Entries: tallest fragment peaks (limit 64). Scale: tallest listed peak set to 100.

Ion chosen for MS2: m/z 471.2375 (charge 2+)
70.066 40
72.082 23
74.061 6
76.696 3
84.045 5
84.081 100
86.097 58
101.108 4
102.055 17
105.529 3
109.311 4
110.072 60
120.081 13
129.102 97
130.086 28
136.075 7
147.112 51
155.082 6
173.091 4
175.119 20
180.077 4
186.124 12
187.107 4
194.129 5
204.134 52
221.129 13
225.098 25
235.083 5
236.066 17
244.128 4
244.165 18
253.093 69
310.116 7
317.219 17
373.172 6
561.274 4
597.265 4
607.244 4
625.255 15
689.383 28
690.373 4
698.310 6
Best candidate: DHGSVELGK
Confidence: very high, 99%
Modifications: none
Molecular formula: C39H64N12O15
Precursor error: -1.0 ppm
Intensity explained: 80%
Bonds covered: 5 of 8
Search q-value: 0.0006
Stretches of unproven order: D1-H2, S4-E6
Identified fragments:
70.066 40 none
72.082 23 imm(V)
74.061 6 none
76.696 3 none
84.045 5 imm(E-H2O)
84.081 100 imm(K-NH3)
86.097 58 imm(L/I)
101.108 4 imm(K)
102.055 17 imm(E)
105.529 3 none
109.311 4 none
110.072 60 imm(H)
120.081 13 none
129.102 97 y_1-H2O
130.086 28 y_1-NH3
136.075 7 none
147.112 51 y_1
155.082 6 none
173.091 4 none
175.119 20 none
180.077 4 none
186.124 12 y_2-H2O
187.107 4 y_2-NH3
194.129 5 none
204.134 52 y_2
221.129 13 none
225.098 25 a_2
235.083 5 b_2-H2O
236.066 17 none
244.128 4 int(GSV)
244.165 18 none
253.093 69 b_2
310.116 7 b_3
317.219 17 y_3
373.172 6 int(GSVE)
561.274 4 none
597.265 4 a_6
607.244 4 b_6-H2O
625.255 15 b_6
689.383 28 y_7
690.373 4 none
698.310 6 none

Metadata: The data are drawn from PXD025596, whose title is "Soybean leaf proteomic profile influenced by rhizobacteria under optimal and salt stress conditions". Sample: Glycine max. Conditions of this sample: material: leaf; setting: growth chamber, vermiculite; time: 28 days after planting. enzyme=trypsin. Measurements were performed with Q Exactive HF as the instrument.